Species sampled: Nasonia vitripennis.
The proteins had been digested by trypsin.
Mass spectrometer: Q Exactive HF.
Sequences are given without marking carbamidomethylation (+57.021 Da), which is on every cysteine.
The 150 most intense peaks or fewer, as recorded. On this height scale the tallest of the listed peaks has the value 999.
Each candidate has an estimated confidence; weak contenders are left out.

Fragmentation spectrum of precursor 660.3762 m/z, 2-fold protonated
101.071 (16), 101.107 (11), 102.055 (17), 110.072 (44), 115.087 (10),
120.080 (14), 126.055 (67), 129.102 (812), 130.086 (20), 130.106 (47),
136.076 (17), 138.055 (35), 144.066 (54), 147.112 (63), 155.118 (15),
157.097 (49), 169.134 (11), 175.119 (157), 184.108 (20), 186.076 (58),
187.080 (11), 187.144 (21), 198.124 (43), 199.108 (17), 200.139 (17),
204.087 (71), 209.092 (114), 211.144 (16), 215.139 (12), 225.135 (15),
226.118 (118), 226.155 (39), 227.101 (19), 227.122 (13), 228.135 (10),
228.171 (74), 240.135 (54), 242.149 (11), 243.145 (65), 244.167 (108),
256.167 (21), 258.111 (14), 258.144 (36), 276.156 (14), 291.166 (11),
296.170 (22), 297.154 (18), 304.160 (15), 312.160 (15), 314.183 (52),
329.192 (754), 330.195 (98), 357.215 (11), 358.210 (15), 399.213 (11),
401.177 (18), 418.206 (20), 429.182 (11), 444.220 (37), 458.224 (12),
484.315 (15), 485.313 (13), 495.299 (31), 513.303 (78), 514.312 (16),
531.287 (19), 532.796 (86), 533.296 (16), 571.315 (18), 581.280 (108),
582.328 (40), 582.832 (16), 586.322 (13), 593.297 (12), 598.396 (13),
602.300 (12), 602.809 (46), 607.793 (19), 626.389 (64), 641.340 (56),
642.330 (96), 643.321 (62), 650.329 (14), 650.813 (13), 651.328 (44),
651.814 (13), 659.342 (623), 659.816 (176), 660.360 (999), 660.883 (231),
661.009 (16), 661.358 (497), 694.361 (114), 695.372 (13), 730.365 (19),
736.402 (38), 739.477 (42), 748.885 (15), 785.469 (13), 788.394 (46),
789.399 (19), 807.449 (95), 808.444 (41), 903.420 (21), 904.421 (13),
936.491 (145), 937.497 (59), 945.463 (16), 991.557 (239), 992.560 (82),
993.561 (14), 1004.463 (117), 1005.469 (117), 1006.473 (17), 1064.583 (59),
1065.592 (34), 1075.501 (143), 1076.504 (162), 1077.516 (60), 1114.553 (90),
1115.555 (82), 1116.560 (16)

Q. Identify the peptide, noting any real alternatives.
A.
1) GVVKEIIHDPGR (99%)

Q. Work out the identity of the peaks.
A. imm. K = 101.11; imm. E = 102.06; imm. H = 110.07; a2 = 129.10; a2 iso1 = 130.11; b2 = 157.10; y1 = 175.12; a3 = 228.17; KE-H2O internal = 240.14; b3 = 256.17; KE internal = 258.14; y3 = 329.19; y3 iso1 = 330.20; VKE internal = 357.22; y4 = 444.22; KEII internal = 484.32; b5 = 513.30; y9++ = 532.80; y9++ iso1 = 533.30; y5 = 581.28; y10++ = 582.33; y10++ iso1 = 582.83; a6 = 598.40; b6 = 626.39; y6 = 694.36; b7 = 739.48; y7 = 807.45; y8 = 936.49; y8 iso1 = 937.50; b9 = 991.56; b9 iso1 = 992.56; b9 iso2 = 993.56; y9 = 1064.58; y9 iso1 = 1065.59

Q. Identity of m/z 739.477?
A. The ion observed at m/z 739.477 is b7. It represents the first 7 residues (GVVKEII), charge 1+.